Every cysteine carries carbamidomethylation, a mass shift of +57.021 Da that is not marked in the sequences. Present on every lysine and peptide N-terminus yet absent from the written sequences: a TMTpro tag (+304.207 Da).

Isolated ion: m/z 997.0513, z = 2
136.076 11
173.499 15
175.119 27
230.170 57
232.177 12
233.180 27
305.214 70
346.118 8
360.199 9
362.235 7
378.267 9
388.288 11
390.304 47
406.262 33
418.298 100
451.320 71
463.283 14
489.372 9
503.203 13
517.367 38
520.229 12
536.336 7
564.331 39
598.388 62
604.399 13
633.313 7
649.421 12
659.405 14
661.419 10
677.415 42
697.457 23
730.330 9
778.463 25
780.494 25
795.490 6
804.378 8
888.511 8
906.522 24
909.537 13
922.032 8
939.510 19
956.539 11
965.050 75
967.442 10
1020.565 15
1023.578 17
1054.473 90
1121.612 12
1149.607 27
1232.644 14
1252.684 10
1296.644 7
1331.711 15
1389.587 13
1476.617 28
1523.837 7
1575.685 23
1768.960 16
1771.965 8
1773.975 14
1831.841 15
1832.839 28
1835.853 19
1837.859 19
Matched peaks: 451.320 [y1]; 598.388 [y2]; 697.457 [y3]; 406.262 [b1]; 463.283 [b2]; 564.331 [b3]; 677.415 [b4]; 778.463 [b5]; 906.522 [b6]; 1020.565 [b7]; 1149.607 [b8]; 1296.644 [b9]; 780.494 [y4-CH4SO]; 909.537 [y5-CH4SO]; 1023.578 [y6-CH4SO]; 1252.684 [y8-CH4SO]; 1523.837 [y11-CH4SO]; 659.405 [b4-H2O]; 888.511 [b6-H2O]; 1232.644 [b9-CH4SO]; 1331.711 [b10-CH4SO]; 378.267 [a1]; 536.336 [a3]; 649.421 [a4]; 1121.612 [a8]; 965.050 [precursor-CH4SO++]; 305.214 [intact tag]
Candidate sequences:
#1 TGTLTQNEM[Oxidation]VFK (prob. 99%)
PTMs: oxidation on M9
Mass error: +1.7 ppm
Bond coverage: 11 of 11
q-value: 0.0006
Neutral mass: 1992.088 Da
Residues the ladder does not order: none
Likely interfering peptide: LVSGYDSYGNICGQR/2 at m/z 996.99, with 175.119 [y1]; 360.199 [y3]; 517.367 [b2]; 520.229 [y4]; 604.399 [b3]; 633.313 [y5]; 661.419 [b4]; 804.378 [y7]; 939.510 [b6]; 967.442 [y8]; 1054.473 [y9]; 1389.587 [y12]; 1476.617 [y13]; 1575.685 [y14]

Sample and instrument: The sample is from Rattus norvegicus. Recorded for this sample: material: whole brain. Digestion enzyme: trypsin. Run on Orbitrap Fusion, fragmented with HCD.